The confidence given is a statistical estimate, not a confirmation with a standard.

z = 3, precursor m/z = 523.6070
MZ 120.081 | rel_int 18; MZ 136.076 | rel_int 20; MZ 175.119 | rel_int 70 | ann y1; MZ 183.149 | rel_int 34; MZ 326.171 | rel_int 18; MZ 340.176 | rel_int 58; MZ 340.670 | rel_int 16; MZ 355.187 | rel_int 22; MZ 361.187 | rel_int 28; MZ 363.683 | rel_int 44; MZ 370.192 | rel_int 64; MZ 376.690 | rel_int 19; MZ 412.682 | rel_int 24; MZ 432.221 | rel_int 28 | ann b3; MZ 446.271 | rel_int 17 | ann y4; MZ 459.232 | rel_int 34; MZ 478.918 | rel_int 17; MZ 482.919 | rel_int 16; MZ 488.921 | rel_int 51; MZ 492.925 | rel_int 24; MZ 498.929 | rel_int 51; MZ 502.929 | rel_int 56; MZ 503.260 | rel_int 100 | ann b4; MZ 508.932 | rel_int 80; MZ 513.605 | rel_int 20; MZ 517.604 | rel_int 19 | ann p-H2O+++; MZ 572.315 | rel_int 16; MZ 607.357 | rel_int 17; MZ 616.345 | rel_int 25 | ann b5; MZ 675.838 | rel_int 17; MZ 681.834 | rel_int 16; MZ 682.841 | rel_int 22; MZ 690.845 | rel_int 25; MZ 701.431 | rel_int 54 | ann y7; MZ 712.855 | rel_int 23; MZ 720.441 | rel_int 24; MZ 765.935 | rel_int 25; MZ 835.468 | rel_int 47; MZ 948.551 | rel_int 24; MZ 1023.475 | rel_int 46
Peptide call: [+144.1021]-TGEAIVDAALSALR, carrying a calcium ion in place of two protons (+37.947 Da) at an undetermined site, probability 0.40
Neutral mass: 1567.799 Da

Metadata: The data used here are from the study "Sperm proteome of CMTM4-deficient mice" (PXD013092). The biological material was derived from Mus musculus. Experimental condition: material: sperm; itraq mix: Cmtm4 knockout and wild type. The digest was prepared with trypsin. MS/MS acquired on Q Exactive.